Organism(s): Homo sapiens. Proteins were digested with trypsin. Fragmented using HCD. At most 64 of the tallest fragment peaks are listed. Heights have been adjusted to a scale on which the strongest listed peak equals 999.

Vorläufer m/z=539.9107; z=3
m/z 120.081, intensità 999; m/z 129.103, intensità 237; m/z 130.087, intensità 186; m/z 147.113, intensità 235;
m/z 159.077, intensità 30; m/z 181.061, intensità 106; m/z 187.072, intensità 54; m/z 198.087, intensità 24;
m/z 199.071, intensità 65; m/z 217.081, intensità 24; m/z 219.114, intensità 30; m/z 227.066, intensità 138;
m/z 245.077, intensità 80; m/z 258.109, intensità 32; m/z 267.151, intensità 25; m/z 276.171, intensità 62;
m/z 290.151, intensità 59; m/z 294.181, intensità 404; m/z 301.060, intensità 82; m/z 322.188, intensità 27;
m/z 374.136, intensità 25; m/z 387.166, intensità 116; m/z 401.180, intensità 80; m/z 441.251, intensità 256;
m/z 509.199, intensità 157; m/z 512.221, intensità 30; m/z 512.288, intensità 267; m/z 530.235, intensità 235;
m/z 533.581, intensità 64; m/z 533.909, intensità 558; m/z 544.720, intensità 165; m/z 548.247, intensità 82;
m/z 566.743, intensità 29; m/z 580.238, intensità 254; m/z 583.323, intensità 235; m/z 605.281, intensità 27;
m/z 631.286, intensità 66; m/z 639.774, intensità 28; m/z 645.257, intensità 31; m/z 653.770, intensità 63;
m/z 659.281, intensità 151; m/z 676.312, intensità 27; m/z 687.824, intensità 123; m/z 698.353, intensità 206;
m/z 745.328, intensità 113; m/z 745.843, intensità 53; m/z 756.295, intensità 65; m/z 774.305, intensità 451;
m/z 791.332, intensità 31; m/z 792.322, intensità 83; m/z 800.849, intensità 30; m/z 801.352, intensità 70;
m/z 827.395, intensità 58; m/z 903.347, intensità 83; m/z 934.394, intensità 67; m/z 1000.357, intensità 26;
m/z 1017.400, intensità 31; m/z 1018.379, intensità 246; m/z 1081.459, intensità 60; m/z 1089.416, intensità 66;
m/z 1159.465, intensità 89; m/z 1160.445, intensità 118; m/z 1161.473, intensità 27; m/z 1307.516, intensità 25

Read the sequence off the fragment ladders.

With a charge of 3+, the precursor at m/z 539.9107 amounts to 1616.710 Da as a neutral molecule.

From the C-terminus, the y series, with water plus one proton (19.018) as its origin:
y1 147.113: +128.095 = K
y2 294.181: +147.068 = F
y3 441.251: +147.070 = F
y4 512.288: +71.037 = A
y5 583.323: +71.035 = A
y6 698.353: +115.030 = D
y7 827.395: +129.042 = tentatively E
Last y ion to MH+: 790.32 = a gap (residues unknown)

The b ions, taken from the N-terminus, build up from a proton (1.007):
b? 676.312: +675.305 = a gap (residues unknown)
b? 791.332: +115.020 = D

These singly charged ions give only part of the sequence: [675.305]D[129.042]DAAFFK.

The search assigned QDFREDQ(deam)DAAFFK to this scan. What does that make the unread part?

- QDFRE: calculated 675.298, observed 675.305
- Q(deam): calculated 129.043, observed 129.042
Whole peptide: calculated 1616.711 Da, measured 1616.710.

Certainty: confident, 99%
Identified fragments: y1 (147.113), y2 (294.181), y3 (441.251), y4 (512.288), y5 (583.323), y6 (698.353), y7 (827.395), y11^2 (687.824), y12^2 (745.328), b5 (676.312), b6 (791.332), y1-H2O (129.103), y1-NH3 (130.087), y2-H2O (276.171), y10-H2O^2 (605.281), b2-NH3 (227.066), b3-NH3 (374.136), b4-NH3 (530.235), b5-NH3 (659.281), b6-NH3 (774.305), b6-H2O^2 (387.166), b7-NH3 (903.347), b8-H2O (1017.400), b8-NH3 (1018.379), b8-H2O^2 (509.199), b9-NH3 (1089.416), b9-H2O^2 (544.720), b10-H2O (1159.465), b10-NH3 (1160.445), b10-H2O^2 (580.238), b11-NH3 (1307.516), b11-H2O^2 (653.770), precursor-H2O^3 (533.909), int(DA-CO) (159.077), int(DA) (187.072), int(ED-CO) (217.081), int(AF) (219.114), int(ED) (245.077), int(DAA) (258.109), int(AAF) (290.151), int(RED) (401.180), int(DFRE) (548.247), Imm-F (120.081)